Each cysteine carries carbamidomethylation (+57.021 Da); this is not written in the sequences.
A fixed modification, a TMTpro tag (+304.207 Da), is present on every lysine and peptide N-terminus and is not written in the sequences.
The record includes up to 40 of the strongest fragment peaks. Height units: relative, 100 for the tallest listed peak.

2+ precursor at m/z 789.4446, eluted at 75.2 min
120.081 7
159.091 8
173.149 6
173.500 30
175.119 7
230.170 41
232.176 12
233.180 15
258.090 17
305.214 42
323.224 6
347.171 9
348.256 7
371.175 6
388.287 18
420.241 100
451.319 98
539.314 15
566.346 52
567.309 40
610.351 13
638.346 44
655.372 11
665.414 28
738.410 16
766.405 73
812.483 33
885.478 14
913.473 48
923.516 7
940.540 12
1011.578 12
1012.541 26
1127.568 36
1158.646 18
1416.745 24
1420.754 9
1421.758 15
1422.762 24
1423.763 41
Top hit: DFAFVAGDK
Confidence: 95%
Mods: only the fixed ones | Elemental formula: C61[13C]14H114N12[15N]4O20 | Precursor mass error: +0.0 ppm | Backbone bonds with an ion: 5 of 8 | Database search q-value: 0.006 | Protein's organism: Rattus norvegicus | Precursor neutral mass: 1576.875 Da | Residues whose order the peaks leave open: F4-G7
Assigned peaks: [(120.081, "imm. F"), (305.214, "tag ion"), (420.241, "b1+"), (451.319, "y1+"), (539.314, "a2+"), (566.346, "y2+"), (567.309, "b2+"), (610.351, "a3+"), (638.346, "b3+"), (923.516, "y6-NH3+"), (940.540, "y6+"), (1011.578, "y7+"), (1012.541, "b7+"), (1127.568, "b8+"), (1158.646, "y8+")]

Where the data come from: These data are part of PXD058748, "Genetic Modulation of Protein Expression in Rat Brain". Sample species: Rattus norvegicus. Sample conditions: material: whole brain. Protease for the digest: trypsin. Fragmentation by HCD; spectra measured on Orbitrap Fusion.